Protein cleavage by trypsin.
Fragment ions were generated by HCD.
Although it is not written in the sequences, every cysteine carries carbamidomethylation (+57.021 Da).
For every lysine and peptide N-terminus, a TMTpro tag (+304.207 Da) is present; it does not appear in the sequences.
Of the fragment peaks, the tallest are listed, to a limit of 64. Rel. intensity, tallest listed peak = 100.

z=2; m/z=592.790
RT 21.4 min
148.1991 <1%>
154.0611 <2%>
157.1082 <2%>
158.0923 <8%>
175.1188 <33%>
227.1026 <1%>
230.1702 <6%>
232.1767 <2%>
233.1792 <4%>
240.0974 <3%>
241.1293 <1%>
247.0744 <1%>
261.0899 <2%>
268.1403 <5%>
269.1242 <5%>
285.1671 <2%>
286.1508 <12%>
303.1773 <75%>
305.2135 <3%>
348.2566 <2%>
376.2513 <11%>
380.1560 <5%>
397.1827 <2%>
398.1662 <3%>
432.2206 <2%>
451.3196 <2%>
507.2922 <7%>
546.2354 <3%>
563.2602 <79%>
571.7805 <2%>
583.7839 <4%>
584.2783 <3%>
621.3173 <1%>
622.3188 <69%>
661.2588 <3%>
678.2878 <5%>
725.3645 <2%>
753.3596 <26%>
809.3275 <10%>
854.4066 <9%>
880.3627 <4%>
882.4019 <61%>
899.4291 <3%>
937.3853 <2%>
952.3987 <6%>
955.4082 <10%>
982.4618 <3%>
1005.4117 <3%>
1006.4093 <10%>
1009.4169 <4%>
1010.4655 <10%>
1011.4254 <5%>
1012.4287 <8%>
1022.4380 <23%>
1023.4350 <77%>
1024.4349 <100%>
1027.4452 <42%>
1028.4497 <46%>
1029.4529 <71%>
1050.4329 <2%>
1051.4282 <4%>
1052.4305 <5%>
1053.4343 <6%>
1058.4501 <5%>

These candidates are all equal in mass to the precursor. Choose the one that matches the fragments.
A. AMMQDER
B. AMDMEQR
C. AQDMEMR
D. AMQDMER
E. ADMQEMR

Choose B, AMDMEQR.

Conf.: 99%
Identified fragments: y1-H2O (157.1082); y1-NH3 (158.0923); y1 (175.1188); internal MD (247.0744); internal ME (261.0899); y2-H2O (285.1671); y2-NH3 (286.1508); y2 (303.1773); tag ion (305.2135); a1 (348.2566); b1 (376.2513); y3 (432.2206); b2 (507.2922); y4-NH3 (546.2354); y4 (563.2602); precursor-H2O 2+ (583.7839); precursor-NH3 2+ (584.2783); b3 (622.3188); y5-NH3 (661.2588); y5 (678.2878); a4 (725.3645); b4 (753.3596); y6 (809.3275); a5 (854.4066); b5 (882.4019); a6 (982.4618); b6 (1010.4655)